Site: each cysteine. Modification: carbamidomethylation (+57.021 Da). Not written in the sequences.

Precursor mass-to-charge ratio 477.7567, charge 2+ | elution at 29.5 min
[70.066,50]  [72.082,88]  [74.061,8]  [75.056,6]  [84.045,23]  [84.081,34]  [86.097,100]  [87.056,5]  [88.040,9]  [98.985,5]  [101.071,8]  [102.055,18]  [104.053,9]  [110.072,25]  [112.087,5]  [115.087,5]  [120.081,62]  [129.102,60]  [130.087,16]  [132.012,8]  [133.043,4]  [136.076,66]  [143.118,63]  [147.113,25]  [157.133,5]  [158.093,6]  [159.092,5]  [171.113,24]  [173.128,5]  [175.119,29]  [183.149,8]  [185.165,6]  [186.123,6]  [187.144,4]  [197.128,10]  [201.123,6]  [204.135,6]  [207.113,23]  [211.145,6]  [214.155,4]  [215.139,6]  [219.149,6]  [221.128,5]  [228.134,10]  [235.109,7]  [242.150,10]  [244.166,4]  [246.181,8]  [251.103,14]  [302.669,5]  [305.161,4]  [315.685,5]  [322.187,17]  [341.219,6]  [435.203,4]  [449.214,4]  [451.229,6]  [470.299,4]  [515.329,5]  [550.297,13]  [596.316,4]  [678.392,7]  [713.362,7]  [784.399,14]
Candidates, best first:
1. GIAYVEFR, 99%
Modified residues: none
Elemental formula: C45H67N11O12
Precursor error: +1.9 ppm
Matched intensity: 57%
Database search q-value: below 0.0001
Peaks accounted for: 72.082 immonium V | 84.045 immonium E-18 | 86.097 immonium L/I | 102.055 immonium E | 112.087 immonium R-17 | 120.081 immonium F | 136.076 immonium Y | 143.118 a2 | 158.093 y1-17 | 171.113 b2 | 175.119 y1 | 207.113 AY-28 internal | 214.155 a3 | 235.109 AY internal | 242.150 b3 | 305.161 y2-17 | 322.187 y2 | 451.229 y3 | 550.297 y4 | 713.362 y5 | 784.399 y6

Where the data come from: The sample comes from Echinococcus multilocularis. Experimental condition: material: metacestode vesicle tissue; method: nanoLC C18, Q Exactive, data-dependent label-free. Digest: trypsin. Fragmentation mode: HCD.